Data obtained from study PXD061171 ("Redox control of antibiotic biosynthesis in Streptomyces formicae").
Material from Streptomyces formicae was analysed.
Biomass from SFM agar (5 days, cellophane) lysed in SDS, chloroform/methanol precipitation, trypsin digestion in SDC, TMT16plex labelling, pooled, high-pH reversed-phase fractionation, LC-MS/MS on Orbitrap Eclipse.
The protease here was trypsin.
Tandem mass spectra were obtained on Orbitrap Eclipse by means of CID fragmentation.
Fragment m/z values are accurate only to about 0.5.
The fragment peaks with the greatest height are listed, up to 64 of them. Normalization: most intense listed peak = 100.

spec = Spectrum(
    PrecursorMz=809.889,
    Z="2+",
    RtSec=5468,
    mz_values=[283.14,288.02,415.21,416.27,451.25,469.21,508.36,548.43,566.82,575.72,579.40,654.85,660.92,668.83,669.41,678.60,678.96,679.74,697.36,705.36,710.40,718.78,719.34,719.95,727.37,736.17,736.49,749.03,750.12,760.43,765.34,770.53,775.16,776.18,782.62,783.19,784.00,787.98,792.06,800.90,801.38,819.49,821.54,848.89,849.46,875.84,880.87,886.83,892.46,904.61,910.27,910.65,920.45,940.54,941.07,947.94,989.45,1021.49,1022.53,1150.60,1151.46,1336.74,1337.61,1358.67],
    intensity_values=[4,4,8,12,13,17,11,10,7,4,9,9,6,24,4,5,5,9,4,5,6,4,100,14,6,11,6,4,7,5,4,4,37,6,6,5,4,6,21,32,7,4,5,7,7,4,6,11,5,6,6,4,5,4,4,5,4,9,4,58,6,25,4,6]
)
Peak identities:
283.14 y2
451.25 y3-H2O
469.21 y3
800.90 precursor-H2O^2
819.49 b4
892.46 a5
920.45 b5
1021.49 b6
1022.53 b6 isotope
1150.60 b7
1151.46 b7 isotope
1336.74 b8
1337.61 b8 isotope
Interpretation: (+304.21)-VNDWTTEWTY
Confidence: 99%
Next best: none close
Molecular formula: C69[13C]7H104N14[15N]2O23; Intensity explained: 28%; Backbone bonds with an ion: 5 of 9; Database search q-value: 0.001; Protein match: L-malyl-CoA/beta-methylmalyl-CoA lyase, actinobacterial type (KY5_6785c, A0A291QK24); Position in protein: 74-83; Organism: Streptomyces formicae; Neutral mass: 1617.763 Da; Peptide ends: one end was not made by the enzyme; Residues whose order the peaks leave open: V1-W4, T9-Y10